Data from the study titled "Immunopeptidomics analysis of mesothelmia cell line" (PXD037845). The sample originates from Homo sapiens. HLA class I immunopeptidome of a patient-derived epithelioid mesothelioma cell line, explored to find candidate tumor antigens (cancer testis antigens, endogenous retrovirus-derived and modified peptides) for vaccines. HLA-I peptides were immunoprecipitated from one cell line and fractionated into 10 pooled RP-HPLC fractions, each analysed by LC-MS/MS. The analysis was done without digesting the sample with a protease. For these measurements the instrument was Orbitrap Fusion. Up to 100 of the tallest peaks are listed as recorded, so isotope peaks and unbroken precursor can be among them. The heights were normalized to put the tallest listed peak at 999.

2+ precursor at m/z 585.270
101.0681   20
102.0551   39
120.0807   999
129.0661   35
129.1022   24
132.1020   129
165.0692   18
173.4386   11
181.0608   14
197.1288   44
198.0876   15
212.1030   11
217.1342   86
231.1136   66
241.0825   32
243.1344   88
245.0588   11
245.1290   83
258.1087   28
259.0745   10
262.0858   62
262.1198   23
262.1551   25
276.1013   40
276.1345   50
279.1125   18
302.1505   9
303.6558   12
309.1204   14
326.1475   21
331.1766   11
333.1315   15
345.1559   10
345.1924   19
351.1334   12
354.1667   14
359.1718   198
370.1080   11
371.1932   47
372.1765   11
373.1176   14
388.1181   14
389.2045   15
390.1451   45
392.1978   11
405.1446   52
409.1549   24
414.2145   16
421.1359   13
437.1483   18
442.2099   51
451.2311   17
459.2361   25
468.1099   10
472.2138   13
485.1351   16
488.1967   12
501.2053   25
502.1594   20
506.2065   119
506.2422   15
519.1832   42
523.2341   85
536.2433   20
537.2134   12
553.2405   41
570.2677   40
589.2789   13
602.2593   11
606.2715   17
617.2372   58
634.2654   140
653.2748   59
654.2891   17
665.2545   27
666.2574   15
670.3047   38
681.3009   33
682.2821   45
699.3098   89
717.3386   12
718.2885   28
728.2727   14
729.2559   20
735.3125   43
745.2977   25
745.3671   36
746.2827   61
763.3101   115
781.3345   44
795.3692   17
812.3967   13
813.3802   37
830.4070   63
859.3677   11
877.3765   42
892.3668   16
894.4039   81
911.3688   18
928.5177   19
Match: GAFPFNM[+15.9949]QEL, 99%
Modifications: oxidation on M7; Elemental formula: C53H76N12O16S; Monoisotopic mass: 1168.5223 Da; Share of listed intensity explained: 54%; Bond coverage: 5 of 9; Species: Homo sapiens; Neutral mass: 1168.525 Da
Matched peaks:
y1	132.1020
y3	389.2045
y4	536.2433
y7	894.4039
b2	129.0661
b3	276.1345
b7	781.3345
y2-18	243.1344
y3-18	371.1932
y3-17	372.1765
y7-64	830.4070
y7-17	877.3765
b7-64	717.3386
b8-17	892.3668
PFN internal	359.1718
NM[+15.9949]Q internal	390.1451
FPF internal	392.1978
M[+15.9949]QE internal	405.1446
FNM[+15.9949] internal	409.1549
PFNM[+15.9949] internal	506.2065
FPFN internal	506.2422
FNM[+15.9949]Q internal	537.2134
PFNM[+15.9949]Q internal	634.2654
PFNM[+15.9949]QE internal	763.3101
imm(E)	102.0551
imm(F)	120.0807